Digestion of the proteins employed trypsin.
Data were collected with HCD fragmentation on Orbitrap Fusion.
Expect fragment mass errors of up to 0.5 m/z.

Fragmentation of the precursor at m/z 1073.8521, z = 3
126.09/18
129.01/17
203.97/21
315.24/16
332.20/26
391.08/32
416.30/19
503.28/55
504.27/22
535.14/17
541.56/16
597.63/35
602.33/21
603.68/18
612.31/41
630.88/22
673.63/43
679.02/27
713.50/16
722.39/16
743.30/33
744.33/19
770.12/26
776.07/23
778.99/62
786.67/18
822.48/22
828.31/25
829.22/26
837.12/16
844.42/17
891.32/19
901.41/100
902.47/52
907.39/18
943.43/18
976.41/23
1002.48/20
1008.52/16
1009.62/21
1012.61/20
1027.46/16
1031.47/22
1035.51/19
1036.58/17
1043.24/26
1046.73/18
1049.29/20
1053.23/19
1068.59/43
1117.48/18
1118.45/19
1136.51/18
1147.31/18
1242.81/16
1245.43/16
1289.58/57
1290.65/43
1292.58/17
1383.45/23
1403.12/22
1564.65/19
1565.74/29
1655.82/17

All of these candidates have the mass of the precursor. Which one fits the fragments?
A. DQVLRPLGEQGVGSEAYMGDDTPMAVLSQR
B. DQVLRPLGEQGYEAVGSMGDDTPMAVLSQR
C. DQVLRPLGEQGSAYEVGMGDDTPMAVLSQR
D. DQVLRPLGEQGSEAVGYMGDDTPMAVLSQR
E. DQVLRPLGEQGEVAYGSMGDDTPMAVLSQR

Answer: B (DQVLRPLGEQGYEAVGSMGDDTPMAVLSQR). b and y ions matched: 15 for A, 18 for B, 12 for C, 12 for D and 15 for E.

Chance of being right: 99%
Fragment matches: 315.24 is a3; 503.28 is y4; 504.27 is y4 M+1; 597.63 is b11 2+; 602.33 is y5; 612.31 is b5; 679.02 is b12 2+; 743.30 is b13 2+; 778.99 is b14 2+; 822.48 is b7; 828.31 is b15 2+; 901.41 is y8; 902.47 is y8 M+1; 1002.48 is y9; 1008.52 is b9; 1035.51 is y29 3+; 1117.48 is y10; 1136.51 is b10; 1289.58 is y12; 1290.65 is y12 M+1; 1564.65 is y15; 1655.82 is b15